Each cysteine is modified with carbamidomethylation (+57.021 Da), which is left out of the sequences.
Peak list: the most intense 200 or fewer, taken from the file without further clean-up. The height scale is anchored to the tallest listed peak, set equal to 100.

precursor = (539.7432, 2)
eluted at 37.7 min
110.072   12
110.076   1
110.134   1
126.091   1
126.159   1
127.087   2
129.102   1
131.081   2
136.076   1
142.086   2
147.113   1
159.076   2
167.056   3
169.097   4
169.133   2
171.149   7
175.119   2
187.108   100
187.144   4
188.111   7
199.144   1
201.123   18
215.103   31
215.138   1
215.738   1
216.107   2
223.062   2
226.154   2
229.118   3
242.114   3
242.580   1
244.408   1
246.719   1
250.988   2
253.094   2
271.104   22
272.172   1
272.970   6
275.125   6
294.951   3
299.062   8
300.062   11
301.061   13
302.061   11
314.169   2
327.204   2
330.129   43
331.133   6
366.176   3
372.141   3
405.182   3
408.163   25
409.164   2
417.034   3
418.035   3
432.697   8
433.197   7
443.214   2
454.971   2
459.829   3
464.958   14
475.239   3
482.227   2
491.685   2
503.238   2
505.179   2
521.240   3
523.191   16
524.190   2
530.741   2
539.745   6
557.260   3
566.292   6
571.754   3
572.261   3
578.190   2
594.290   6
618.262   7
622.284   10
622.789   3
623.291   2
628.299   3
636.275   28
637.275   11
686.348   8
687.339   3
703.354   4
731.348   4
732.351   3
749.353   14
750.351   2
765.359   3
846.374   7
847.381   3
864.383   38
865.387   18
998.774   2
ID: DVDIIDHHD (0.99)
Elemental formula: C45H67N13O18
Precursor mass error: -0.8 ppm
Backbone bonds with an ion: 7 of 8
Species: Homo sapiens
Observed mass: 1077.472 Da
Residues the ladder does not order: H8-D9
Annotation: a(2) = 187.108, b(3) = 330.129, y(7) = 864.383, b(2) = 215.103, y(5) = 636.275, y(3) = 408.163, y(2) = 271.104, y(7) 13C = 865.387, DI-CO internal = 201.123, y(4) = 523.191, y(6) = 749.353, H immonium = 110.072, y(5) 13C = 637.275, y(7)(2+) = 432.697, y(7)(2+) 13C = 433.197, y(7)-H2O = 846.374, a(2) 13C = 188.111, y(5)-H2O = 618.262, b(3) 13C = 331.133, p(2+) = 539.745, HH internal = 275.125, y(6)-H2O = 731.348, y(6)-H2O(2+) = 366.176, y(6)-H2O 13C = 732.351, y(7)-H2O 13C = 847.381, DI internal = 229.118, y(3) 13C = 409.164, y(6) 13C = 750.351, b(4) = 443.214, y(2)-H2O = 253.094, y(4) 13C = 524.190, p-H2O(2+) = 530.741, y(4)-H2O = 505.179, y(8)(2+) = 482.227, IDHH internal = 503.238, b(2) 13C = 216.107

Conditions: organism=Homo sapiens. These are HCD spectra.